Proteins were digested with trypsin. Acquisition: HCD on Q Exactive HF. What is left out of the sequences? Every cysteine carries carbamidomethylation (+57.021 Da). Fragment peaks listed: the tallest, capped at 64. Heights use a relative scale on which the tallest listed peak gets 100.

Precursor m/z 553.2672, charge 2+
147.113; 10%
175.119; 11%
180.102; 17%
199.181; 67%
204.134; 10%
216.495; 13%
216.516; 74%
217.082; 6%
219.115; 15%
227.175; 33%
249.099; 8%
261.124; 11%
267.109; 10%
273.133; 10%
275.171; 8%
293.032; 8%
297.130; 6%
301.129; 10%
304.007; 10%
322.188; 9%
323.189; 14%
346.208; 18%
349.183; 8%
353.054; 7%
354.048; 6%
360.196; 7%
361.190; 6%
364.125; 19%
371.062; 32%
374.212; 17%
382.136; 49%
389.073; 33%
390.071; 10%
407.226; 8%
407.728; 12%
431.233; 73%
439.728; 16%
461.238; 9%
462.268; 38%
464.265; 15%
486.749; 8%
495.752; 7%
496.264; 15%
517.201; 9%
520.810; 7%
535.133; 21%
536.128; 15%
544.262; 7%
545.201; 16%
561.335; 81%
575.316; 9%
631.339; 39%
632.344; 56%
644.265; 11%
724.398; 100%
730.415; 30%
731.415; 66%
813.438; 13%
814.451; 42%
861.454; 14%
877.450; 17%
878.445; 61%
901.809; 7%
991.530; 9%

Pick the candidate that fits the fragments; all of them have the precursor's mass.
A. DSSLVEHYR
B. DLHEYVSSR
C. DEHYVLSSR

Pick C, DEHYVLSSR. b and y ions matched to peaks: 2 for A, 3 for B and 11 for C.

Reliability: very strong, 99%
Fragment assignments: {"y1": 175.119, "a2": 217.082, "y3": 349.183, "b3-H2O": 364.125, "b3": 382.136, "y7(2+)": 431.233, "y4": 462.268, "y8-H2O(2+)": 486.749, "y8(2+)": 495.752, "a4": 517.201, "precursor-H2O(2+)": 544.262, "b4": 545.201, "y5": 561.335, "b5": 644.265, "y6": 724.398, "y7": 861.454}